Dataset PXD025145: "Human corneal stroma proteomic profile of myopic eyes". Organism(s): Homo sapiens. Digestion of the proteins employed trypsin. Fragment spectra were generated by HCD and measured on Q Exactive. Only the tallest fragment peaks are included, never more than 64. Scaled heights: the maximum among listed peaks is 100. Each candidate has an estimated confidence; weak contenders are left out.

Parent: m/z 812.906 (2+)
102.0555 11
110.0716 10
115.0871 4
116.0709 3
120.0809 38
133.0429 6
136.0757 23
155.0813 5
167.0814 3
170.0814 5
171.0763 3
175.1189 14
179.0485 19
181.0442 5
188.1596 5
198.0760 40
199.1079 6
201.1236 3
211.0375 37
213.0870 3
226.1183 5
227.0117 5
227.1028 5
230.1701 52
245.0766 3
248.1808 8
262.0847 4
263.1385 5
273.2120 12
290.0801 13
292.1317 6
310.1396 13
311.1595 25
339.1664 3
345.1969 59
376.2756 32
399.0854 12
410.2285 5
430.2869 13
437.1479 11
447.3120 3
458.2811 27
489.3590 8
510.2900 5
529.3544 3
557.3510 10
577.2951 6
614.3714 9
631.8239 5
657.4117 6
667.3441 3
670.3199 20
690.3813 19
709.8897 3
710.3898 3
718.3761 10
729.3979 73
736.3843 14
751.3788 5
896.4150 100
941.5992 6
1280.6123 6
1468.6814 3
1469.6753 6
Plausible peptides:
1) (+229.16)-DIVGDPETALALC(+57.02) with a sodium ion in place of a proton (+21.982 Da) (unlocalised) - 0.90
Precursor neutral mass: 1623.797 Da
Matched peaks: imm C(cam) at 133.0429, y1 at 179.0485, whole tag at 230.1701, y2 at 292.1317, b1 at 345.1969, a2 at 430.2869, b2 at 458.2811, a3 at 529.3544, b3 at 557.3510, b4 at 614.3714, b5 at 729.3979, y8 at 896.4150, y12 at 1280.6123